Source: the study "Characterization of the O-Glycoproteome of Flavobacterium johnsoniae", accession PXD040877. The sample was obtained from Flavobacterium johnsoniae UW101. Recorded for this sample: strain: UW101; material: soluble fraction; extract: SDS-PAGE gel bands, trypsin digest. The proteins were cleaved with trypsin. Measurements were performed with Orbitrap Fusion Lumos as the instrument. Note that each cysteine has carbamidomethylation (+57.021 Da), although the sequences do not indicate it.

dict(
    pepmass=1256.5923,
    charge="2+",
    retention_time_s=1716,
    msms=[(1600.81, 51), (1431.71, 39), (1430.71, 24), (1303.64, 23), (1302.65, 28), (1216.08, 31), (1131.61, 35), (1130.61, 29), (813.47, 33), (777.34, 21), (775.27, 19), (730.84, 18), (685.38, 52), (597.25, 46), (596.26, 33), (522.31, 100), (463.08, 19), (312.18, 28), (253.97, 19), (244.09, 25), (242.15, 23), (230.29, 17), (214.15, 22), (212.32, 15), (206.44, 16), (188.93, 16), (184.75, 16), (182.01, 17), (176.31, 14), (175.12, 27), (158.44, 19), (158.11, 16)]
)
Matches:
  QLENEYAGIQGDM[Oxidation]AYKYPIHR, 90%
PTMs: oxidation on M13; Chemical formula: C111H166N30O35S; Calculated mass: 2511.1853 Da; Precursor mass error: -6.1 ppm; Intensity explained: 69%; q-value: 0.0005; Protein match: Aspartate-semialdehyde dehydrogenase (asd, A5FKA9); Protein positions: 165-185; Order not shown by the fragments: Q1-L2, E3-Y6, A7-Y15, P18-I19
Assignments: 522.31 y_4, 685.38 y_5, 1600.81 y_14-64, 597.25 b_5-17, 1431.71 y_12-64+i, 1131.61 y_9-64+i, 813.47 y_6, 596.26 b_5-18, 1130.61 y_9-64, 1302.65 y_11-64, 312.18 y_2, 175.12 y_1, 244.09 int(EN), 1430.71 y_12-64, 242.15 b_2, 214.15 a_2, 777.34 b_6